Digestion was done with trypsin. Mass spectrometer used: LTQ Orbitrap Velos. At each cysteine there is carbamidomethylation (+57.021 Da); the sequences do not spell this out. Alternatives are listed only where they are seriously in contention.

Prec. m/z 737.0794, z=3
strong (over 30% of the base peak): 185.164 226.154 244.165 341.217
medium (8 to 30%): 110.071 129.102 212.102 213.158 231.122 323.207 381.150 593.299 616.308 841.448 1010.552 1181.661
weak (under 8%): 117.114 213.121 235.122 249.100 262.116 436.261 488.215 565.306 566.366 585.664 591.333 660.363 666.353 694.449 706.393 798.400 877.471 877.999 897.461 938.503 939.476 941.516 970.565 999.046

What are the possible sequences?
{"LVDQHLGKHPNFEKPKPPK": "99%"}

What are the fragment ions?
{"y3": 341.217, "y2": 244.165, "y2-18": 226.154, "a2": 185.164, "y1-18": 129.102, "immonium H": 110.071, "b2": 213.158, "b5": 593.299, "b9-18": 1010.552, "int(PN)": 212.102, "int(PNFEK)": 616.308, "y3-18": 323.207, "y10": 1181.661, "int(DQH)": 381.150, "y10^2+": 591.333, "y5": 566.366, "y8": 970.565, "y17^3+": 666.353, "a5": 565.306, "int(HLGK)": 436.261, "y6": 694.449, "b6": 706.393, "y16^2+": 941.516, "y17^2+": 999.046, "int(NF)": 262.116}